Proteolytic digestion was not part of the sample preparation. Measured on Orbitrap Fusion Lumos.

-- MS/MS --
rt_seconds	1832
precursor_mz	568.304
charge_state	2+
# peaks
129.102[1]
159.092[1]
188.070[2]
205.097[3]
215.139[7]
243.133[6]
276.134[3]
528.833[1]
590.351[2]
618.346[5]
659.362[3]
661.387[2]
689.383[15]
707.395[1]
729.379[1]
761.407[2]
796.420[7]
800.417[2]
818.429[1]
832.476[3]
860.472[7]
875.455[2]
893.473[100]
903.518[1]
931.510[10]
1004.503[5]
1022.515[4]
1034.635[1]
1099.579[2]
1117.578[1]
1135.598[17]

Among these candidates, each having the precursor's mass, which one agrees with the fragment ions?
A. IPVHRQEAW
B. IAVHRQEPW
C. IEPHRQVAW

IEPHRQVAW, candidate C. Compare the matched b and y ions: 5 for A, 3 for B and 10 for C.

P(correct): 99%
Matched peaks: imm W 159.092, y1 205.097, a2 215.139, b2 243.133, y2 276.134, PHRQV internal 618.346, y5 659.362, PHRQVA internal 689.383, b6 761.407, y6 796.420, a7 832.476, b7 860.472, y7 893.473, a8 903.518, b8 931.510, y8-H2O 1004.503, y8 1022.515, parent 1135.598